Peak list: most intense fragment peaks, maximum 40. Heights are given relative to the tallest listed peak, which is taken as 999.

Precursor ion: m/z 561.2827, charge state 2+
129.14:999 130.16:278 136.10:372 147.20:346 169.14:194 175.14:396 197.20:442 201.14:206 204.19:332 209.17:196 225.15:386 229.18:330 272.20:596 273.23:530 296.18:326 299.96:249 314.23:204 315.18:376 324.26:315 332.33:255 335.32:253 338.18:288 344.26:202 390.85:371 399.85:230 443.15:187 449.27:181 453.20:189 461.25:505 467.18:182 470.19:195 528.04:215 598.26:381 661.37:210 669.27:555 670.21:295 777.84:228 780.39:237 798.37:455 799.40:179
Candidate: [Ammonia-loss]-QLVEAHEQGK (0.99)
Modifications: ammonia loss on the N-terminus | Molecular formula: C48H76N14O17 | Calculated monoisotopic mass: 1120.5513 Da | Precursor error: -0.4 ppm | Intensity explained: 58% | Species: Mus musculus | Observed mass: 1120.551 Da | Residues whose order the peaks leave open: Q1-L2
Ions assigned:
129.14	y1-H2O
147.20	y1
197.20	a2
204.19	y2
225.15	b2
296.18	a3
299.96	y5(2+)
314.23	y3-H2O
324.26	b3
332.33	y3
335.32	y6(2+)
399.85	y7(2+)
449.27	y8(2+)
453.20	b4
461.25	y4
598.26	y5
661.37	b6
669.27	y6
670.21	y6 M+1
780.39	y7-H2O
798.37	y7
799.40	y7 M+1

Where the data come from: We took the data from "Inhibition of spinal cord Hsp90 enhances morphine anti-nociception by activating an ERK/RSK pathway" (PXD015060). The sample was taken from Mus musculus. Sample conditions: material: spinal cord lysate; extract: SDS-PAGE gel slice, in-gel trypsin digest. Measurements were performed with Orbitrap Fusion Lumos as the instrument. Fragment masses are of low resolution, good to about 0.5 m/z.